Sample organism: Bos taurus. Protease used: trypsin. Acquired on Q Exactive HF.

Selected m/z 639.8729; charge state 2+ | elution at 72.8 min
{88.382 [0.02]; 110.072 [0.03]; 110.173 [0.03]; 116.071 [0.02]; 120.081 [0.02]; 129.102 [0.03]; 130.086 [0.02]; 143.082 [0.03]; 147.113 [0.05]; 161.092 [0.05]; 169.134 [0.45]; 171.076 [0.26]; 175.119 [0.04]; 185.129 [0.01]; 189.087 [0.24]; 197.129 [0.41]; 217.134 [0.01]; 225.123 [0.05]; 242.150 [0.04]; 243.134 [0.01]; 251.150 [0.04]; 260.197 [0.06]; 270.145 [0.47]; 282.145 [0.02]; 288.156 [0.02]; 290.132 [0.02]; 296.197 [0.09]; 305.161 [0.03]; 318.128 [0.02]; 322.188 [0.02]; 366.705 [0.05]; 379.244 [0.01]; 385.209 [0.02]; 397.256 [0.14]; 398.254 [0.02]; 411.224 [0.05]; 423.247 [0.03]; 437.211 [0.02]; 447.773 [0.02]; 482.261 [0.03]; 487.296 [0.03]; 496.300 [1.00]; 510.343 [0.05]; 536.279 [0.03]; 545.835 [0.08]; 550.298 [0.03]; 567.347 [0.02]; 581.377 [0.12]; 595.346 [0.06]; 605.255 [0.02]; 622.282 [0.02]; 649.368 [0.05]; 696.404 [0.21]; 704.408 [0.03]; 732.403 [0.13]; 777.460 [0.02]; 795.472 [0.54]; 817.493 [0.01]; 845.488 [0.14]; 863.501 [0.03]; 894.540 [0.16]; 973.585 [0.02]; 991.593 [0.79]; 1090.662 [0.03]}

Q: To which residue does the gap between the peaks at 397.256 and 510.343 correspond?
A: Gap 113.087: leucine or isoleucine (L/I), residue mass 113.084.

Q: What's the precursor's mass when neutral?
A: Result 1277.731 Da; calc: (m/z − 1.00728) × 2.

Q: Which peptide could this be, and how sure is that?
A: STVPVVDALHLK - 0.99

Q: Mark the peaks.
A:
110.072: Imm-H
129.102: y1-H2O
130.086: y1-NH3
147.113: y1
161.092: a2
169.134: int VP-CO
171.076: b2-H2O
185.129: int AL
189.087: b2
197.129: int VP
251.150: int LH
260.197: y2
270.145: b3-H2O
288.156: b3
296.197: int VPV
322.188: int ALH
379.244: y3-H2O
385.209: b4
397.256: y3
411.224: int PVVD
447.773: y8^2
482.261: int PVVDA
487.296: y9-H2O^2
496.300: y9^2
510.343: y4
545.835: y10^2
581.377: y5
595.346: int PVVDAL
696.404: y6
777.460: y7-H2O
795.472: y7
894.540: y8
973.585: y9-H2O
991.593: y9
1090.662: y10